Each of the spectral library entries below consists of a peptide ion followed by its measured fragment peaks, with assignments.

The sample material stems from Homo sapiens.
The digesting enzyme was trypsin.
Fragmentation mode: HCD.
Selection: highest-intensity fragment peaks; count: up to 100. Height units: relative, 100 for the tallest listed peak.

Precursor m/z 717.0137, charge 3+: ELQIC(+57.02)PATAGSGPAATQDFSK
101.071	15	Imm-Q
102.055	3	a1
110.072	11	?
120.081	21	Imm-F
126.055	4	?
129.066	3	?
129.102	13	y1-H2O
130.085	3	y1-NH3
133.043	11	Imm-C(cam)
136.076	18	?
141.102	3	?
143.117	3	?
147.112	12	y1
155.081	4	?
158.093	3	?
169.097	5	?
169.134	5	?
175.119	6	?
183.148	3	?
185.091	5	?
187.144	19	?
197.129	6	?
201.124	5	?
203.122	3	?
213.086	3	?
215.139	12	a2
216.079	3	?
223.107	4	?
242.149	5	?
244.074	5	?
246.182	4	?
252.134	4	int. PAT-H2O
266.151	3	?
270.143	4	int. PAT
284.162	3	?
316.126	3	?
353.139	3	?
353.181	22	b3-H2O
359.203	5	?
371.175	22	int. IC(+57.02)P
381.212	4	y3
402.176	3	int. QIC(+57.02)
412.166	3	?
439.225	3	?
466.265	5	b4-H2O
482.737	23	y9²⁺
484.264	6	?
484.380	3	?
496.240	6	y4
511.252	3	y10²⁺
555.323	22	?
578.290	4	?
607.273	3	y5-NH3
623.911	3	?
624.295	4	y5
625.308	5	?
626.299	4	b5-H2O
644.304	6	b5
660.335	4	?
680.341	11	?
708.840	6	?
725.346	21	y6
744.358	5	y16-H2O²⁺
753.365	11	y16²⁺
796.380	20	y7
797.371	4	?
812.928	5	?
813.439	4	?
816.401	5	?
824.381	4	y17-H2O²⁺
837.380	4	?
848.396	10	?
864.921	4	?
867.419	10	y8
872.942	11	?
875.478	5	?
925.526	5	?
932.475	4	?
947.460	5	?
951.437	15	?
964.465	28	y9
974.482	3	?
978.485	4	?
1021.485	15	y10
1028.483	4	?
1064.527	4	?
1075.459	100	?
1116.593	4	?
1165.540	6	y12
1189.543	5	?
1217.624	5	?
1237.610	4	?
1249.602	11	?
1302.659	11	?
1303.651	12	?
1531.688	5	?
1916.356	4	?
Conf.: confident

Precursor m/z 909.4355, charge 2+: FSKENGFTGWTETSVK
102.056	4	Imm-E
110.072	7	?
120.081	24	Imm-F
126.055	21	?
129.103	100	y1-H2O
130.065	6	?
130.086	15	y1-NH3
133.043	8	?
136.076	4	?
138.055	56	?
144.066	3	?
147.113	30	y1
168.066	27	?
175.119	29	?
178.053	22	?
181.097	15	?
186.076	6	?
200.139	4	?
201.123	4	?
204.087	34	?
210.025	18	?
216.135	17	?
221.893	17	?
226.854	3	?
228.135	7	?
242.150	4	?
244.093	6	?
246.181	7	y2
256.130	4	?
263.247	4	?
272.068	4	?
333.213	8	y3
341.216	6	?
363.202	4	b3
366.140	7	?
372.575	3	?
381.215	3	?
434.261	14	y4
474.234	7	b4-H2O
492.244	15	b4
663.314	4	b6
664.348	4	y6
792.380	5	y14²⁺
793.443	11	?
836.421	4	?
907.447	6	y8
911.413	4	b8
1008.494	17	y9
1155.588	5	?
1212.581	6	y11
1213.556	5	?
1326.626	14	y12
1455.653	7	y13
1490.825	12	?
1491.794	8	?
1492.840	4	?
1512.708	3	?
1734.764	4	?
Conf.: confident

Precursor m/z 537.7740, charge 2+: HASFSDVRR
105.066	19	?
110.071	97	Imm-H
112.087	7	Imm-R-NH3
120.081	4	Imm-F
129.102	12	?
130.086	5	?
136.075	2	?
136.087	5	?
137.116	5	?
138.066	9	?
141.102	5	?
147.112	12	?
155.126	4	?
157.108	6	y1-H2O
158.092	2	y1-NH3
164.034	3	?
164.081	4	?
169.096	4	?
169.133	2	?
175.118	61	y1
181.060	8	?
181.108	46	a2
185.127	2	?
192.076	4	?
197.128	4	?
198.912	2	?
198.925	7	?
199.070	2	?
199.107	2	?
201.122	2	?
207.112	2	?
209.102	100	b2
216.097	12	?
234.144	4	?
239.149	2	?
248.113	7	?
256.174	2	int. VR
257.138	5	?
272.175	2	?
274.186	14	?
278.123	4	b3-H2O
285.134	4	?
296.133	8	b3
314.207	4	?
343.233	22	?
370.254	5	?
412.275	3	y3-H2O
413.259	8	y3-NH3
414.269	12	?
430.286	25	y3
433.724	8	y7²⁺
446.274	3	?
454.289	3	?
459.725	4	?
469.245	12	y8²⁺
486.228	2	?
502.243	4	?
507.758	4	?
511.251	5	?
516.763	2	?
519.761	4	?
520.256	9	?
528.768	22	precursor-H2O²⁺
529.262	25	precursor-NH3²⁺
592.341	2	?
615.318	2	y5-NH3
627.249	6	b6-H2O
632.345	5	y5
645.260	16	b6
674.321	3	?
692.334	13	?
700.372	3	?
710.343	13	?
714.411	5	?
762.386	4	y6-NH3
763.367	8	?
779.410	6	y6
781.383	7	?
788.401	2	?
790.417	6	?
801.442	4	?
805.378	4	?
806.413	11	?
814.453	2	?
824.423	4	?
831.413	4	?
848.443	12	?
849.420	27	y7-NH3
858.468	21	?
866.444	32	y7
872.436	2	a8
877.446	8	?
883.409	3	b8-NH3
900.427	16	b8
906.425	8	?
918.437	11	?
919.468	11	y8-H2O
920.456	20	y8-NH3
937.480	20	y8
969.497	2	?
Conf.: confident